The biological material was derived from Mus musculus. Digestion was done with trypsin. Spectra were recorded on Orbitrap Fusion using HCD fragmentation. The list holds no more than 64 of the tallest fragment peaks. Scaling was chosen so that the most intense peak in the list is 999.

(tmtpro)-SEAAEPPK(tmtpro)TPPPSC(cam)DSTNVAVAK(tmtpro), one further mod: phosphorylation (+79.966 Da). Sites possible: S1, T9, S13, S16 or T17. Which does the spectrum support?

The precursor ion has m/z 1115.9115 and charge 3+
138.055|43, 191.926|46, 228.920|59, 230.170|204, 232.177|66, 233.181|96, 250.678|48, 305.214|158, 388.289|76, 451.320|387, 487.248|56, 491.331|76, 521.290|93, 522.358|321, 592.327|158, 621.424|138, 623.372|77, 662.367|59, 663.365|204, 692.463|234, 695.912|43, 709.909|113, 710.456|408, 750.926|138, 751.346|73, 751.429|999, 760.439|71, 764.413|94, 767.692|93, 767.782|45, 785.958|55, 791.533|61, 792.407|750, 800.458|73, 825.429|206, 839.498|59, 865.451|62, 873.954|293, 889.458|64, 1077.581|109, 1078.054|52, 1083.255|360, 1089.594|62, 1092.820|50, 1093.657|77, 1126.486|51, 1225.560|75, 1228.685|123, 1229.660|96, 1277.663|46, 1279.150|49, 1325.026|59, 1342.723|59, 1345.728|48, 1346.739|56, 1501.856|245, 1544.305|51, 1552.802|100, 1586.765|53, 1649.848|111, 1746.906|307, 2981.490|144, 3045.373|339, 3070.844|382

On the basis of y(13)++ at 825.429, y(14)++ at 873.954 and y(14) at 1746.906, the site that fits is T9, not S13. Checked against y(13)++ at 825.429, y(14)++ at 873.954 and y(14) at 1746.906: T9 fits, no fit for S16. ion(s): b(3) at 592.327, b(4) at 663.365 and b(5) at 792.407 | fits: T9 | does not fit: S1. The modification is located at T9, i.e. (tmtpro)-SEAAEPPK(tmtpro)T(ph)PPPSC(cam)DSTNVAVAK(tmtpro).

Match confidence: almost certain
Matched peaks:
305.214  whole tag
451.320  y(1)
521.290  b(2)
522.358  y(2)
592.327  b(3)
621.424  y(3)
663.365  b(4)
692.463  y(4)
709.909  b(8)++
751.429  b(9)-H3PO4++
764.413  a(5)
791.533  y(5)
792.407  b(5)
825.429  y(13)++
865.451  y(14)-NH3++
873.954  y(14)++
889.458  b(6)
1078.054  b(15)-H3PO4++
1083.255  parent-H3PO4+++
1093.657  y(8)
1228.685  y(18)-H3PO4++
1277.663  y(18)++
1501.856  b(9)-H3PO4
1552.802  y(12)
1649.848  y(13)
1746.906  y(14)